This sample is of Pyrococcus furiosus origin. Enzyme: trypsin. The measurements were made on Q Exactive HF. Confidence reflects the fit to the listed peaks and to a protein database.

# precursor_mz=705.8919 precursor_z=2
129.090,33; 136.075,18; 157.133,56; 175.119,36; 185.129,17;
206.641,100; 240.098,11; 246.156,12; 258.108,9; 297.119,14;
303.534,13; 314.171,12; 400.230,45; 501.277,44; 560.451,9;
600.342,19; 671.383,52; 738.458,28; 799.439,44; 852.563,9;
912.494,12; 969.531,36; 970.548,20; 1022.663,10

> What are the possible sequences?
ALEQGLQAVTPAGR, probability 99%

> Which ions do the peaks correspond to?
157.13,a2
175.12,y1
185.13,b2
240.10,internal-EQ-18
258.11,internal-EQ
314.17,b3
400.23,y4
501.28,y5
600.34,y6
671.38,y7
799.44,y8

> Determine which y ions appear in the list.
y1, y4, y5, y6, y7 and y8.

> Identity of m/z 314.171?
The annotation at m/z 314.171 is b3, which stands for the first 3 residues (ALE), charge 1+.

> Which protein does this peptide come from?
L-threonine 3-dehydrogenase (tdh, Q8U259), residues 249 to 262.